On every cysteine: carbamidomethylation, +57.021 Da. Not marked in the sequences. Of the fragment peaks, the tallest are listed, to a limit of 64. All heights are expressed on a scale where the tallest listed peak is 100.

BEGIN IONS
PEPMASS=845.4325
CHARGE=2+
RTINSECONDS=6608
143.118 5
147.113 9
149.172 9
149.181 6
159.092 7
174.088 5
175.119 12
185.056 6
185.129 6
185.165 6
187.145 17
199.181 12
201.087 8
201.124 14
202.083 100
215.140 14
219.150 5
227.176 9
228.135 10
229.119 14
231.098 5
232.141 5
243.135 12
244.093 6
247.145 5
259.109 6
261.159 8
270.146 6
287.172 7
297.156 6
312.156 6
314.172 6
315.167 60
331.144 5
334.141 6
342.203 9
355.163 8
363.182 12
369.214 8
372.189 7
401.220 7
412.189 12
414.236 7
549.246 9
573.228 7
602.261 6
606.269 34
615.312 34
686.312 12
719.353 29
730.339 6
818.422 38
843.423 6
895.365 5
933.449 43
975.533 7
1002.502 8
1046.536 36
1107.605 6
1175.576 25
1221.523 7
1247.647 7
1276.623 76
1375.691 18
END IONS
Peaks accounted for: 175.119 (y(1)), 232.141 (y(2)), 363.182 (y(3)), 549.246 (y(5)), 606.269 (y(6)), 719.353 (y(7)), 818.422 (y(8)), 933.449 (y(9)), 1046.536 (y(10)), 1175.576 (y(11)), 1276.623 (y(12)), 1375.691 (y(13)), 202.083 (b(2)), 315.167 (b(3)), 414.236 (b(4)), 185.056 (b(2)-NH3), 297.156 (b(3)-H2O), 174.088 (a(2)), 287.172 (a(3)), 201.124 (int. VT), 215.140 (int. EI-CO), 228.135 (int. NL), 229.119 (int. ID), 231.098 (int. TE), 243.135 (int. EI), 244.093 (int. GGE)
Sequences that fit: {"SNLVTEIDVLGGEMGR": "99%"}
Modified residues: none; Calculated mass: 1688.8403 Da; Precursor mass error: +6.0 ppm; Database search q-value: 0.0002; Protein: tRNA uridine 5-carboxymethylaminomethyl modification enzyme MnmG 1 (mnmG1, Q8RHA1); Position in protein: 55-70; Species: Fusobacterium nucleatum; Measured neutral mass: 1688.850 Da; Stretches of unproven order: S1-N2, G12-E13
Likely interfering peptide: MSNDFKGDPASAMLEVLDPEQNK, charge 3, m/z 846.06; its peaks: 147.113 (y(1)), 615.312 (y(5)), 730.339 (y(6)), 843.423 (y(7)), 895.365 (b(8)), 1221.523 (b(12))

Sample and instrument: Sample origin: Fusobacterium nucleatum subsp. nucleatum ATCC 23726. Conditions of this sample: strain: ATCC 23726; material: cells; genome: NZ_CP028109.1. Proteolysis: trypsin. Fragmentation by HCD; spectra measured on Orbitrap Fusion.